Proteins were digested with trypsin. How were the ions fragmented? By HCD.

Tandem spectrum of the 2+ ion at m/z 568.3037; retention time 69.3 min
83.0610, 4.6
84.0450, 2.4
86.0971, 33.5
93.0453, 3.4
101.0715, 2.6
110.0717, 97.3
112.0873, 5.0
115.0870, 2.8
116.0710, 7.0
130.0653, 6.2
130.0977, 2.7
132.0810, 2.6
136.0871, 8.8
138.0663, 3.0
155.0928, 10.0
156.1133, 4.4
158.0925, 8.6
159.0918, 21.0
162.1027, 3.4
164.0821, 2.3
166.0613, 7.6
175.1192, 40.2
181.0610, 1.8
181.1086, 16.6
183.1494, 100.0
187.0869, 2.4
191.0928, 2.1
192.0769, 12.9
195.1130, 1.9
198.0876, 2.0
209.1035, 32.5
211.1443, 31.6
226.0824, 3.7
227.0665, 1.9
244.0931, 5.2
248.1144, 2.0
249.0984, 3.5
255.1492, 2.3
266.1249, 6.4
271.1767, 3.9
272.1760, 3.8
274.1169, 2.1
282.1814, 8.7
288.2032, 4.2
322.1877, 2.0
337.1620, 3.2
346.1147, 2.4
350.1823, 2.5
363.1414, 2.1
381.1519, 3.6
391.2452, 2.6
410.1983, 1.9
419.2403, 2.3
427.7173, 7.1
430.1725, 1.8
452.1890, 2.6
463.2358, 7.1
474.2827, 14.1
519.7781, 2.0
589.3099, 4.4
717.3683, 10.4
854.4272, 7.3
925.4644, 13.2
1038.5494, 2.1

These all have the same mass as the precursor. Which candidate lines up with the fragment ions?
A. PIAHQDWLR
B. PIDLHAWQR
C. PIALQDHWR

Candidate A: PIAHQDWLR. Count the b and y ions that match: 14 for A, 6 for B and 9 for C.

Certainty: 0.99
Fragment annotation: a2 = 183.15; imm. H = 110.07; y1 = 175.12; imm. L/I = 86.10; int. AH = 209.10; b2 = 211.14; imm. W = 159.09; int. AH-CO = 181.11; y3 = 474.28; y7 = 925.46; y5 = 717.37; b3 = 282.18; y1-NH3 = 158.09; y6 = 854.43; y6^2 = 427.72; y7^2 = 463.24; int. HQ = 266.12; int. QD = 244.09; imm. R-NH3 = 112.09; y4 = 589.31; y2 = 288.20; y2-NH3 = 271.18; int. HQD = 381.15; int. AHQ = 337.16; int. AHQD = 452.19; imm. Q = 101.07; a4 = 391.25; y5-H2O^2 = 350.18; imm. Q-NH3 = 84.05; b4 = 419.24; y8 = 1038.55; int. IAH = 322.19; y8^2 = 519.78; int. QDW = 430.17